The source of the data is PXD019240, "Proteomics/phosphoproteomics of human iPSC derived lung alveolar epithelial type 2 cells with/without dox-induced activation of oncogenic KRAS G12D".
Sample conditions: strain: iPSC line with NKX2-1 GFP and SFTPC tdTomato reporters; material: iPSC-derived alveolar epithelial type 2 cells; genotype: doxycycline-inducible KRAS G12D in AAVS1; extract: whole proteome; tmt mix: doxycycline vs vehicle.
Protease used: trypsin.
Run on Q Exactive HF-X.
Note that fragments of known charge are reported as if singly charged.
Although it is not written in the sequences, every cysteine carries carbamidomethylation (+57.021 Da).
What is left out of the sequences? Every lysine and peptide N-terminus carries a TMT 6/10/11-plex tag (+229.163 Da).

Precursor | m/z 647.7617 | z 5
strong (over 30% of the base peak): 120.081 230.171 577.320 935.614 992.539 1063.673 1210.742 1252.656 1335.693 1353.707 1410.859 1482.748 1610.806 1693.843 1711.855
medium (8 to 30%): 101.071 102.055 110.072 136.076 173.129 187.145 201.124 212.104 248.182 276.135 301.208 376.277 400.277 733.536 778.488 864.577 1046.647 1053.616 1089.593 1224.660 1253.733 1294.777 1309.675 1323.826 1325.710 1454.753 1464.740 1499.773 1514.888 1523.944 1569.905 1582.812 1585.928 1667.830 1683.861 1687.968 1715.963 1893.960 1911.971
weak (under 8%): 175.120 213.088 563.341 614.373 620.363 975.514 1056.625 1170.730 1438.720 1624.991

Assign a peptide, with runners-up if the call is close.
AVTGYRDPYTEQTISLFQAMKK (confidence 0.99)

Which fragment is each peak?
101.071: imm(Q); 102.055: imm(E); 120.081: imm(F); 136.076: imm(Y); 173.129: internal VT-CO; 201.124: internal VT; 213.088: internal DP; 230.171: tag ion; 276.135: internal FQ; 301.208: b1; 376.277: y1; 400.277: b2; 733.536: y2; 864.577: y3; 935.614: y4; 975.514: b7-NH3; 992.539: b7; 1046.647: y5-NH3; 1063.673: y5; 1089.593: b8; 1210.742: y6; 1224.660: a9; 1252.656: b9; 1323.826: y7; 1325.710: a10; 1335.693: b10-H2O; 1353.707: b10; 1410.859: y8; 1454.753: a11; 1464.740: b11-H2O; 1482.748: b11; 1523.944: y9; 1582.812: a12; 1610.806: b12; 1624.991: y10; 1683.861: a13; 1693.843: b13-H2O; 1711.855: b13; 1893.960: b15-H2O; 1911.971: b15